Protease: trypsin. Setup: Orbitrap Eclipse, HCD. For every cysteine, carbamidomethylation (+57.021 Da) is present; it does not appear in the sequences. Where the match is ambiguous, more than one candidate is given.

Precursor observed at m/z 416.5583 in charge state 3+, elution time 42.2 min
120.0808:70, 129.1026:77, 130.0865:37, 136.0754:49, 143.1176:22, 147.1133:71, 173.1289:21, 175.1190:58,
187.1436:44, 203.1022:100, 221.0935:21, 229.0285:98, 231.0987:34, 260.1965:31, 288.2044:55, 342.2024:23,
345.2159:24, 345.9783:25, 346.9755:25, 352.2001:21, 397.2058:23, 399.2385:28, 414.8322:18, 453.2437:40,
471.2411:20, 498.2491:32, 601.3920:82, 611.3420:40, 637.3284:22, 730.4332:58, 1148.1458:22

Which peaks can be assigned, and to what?
* 129.1026 = y1-H2O
* 147.1133 = y1
* 136.0754 = immonium Y
* 187.1436 = a2
* 611.3420 = y5
* 453.2437 = b4
* 130.0865 = y1-NH3
* 498.2491 = y4
* 397.2058 = y3
* 637.3284 = b6
* 352.2001 = b3

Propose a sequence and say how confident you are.
TIHTPSLTSYK - confident, 99%

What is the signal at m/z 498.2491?
m/z 498.2491 is labelled y4, which refers to the last 4 residues (TSYK), charge 1+.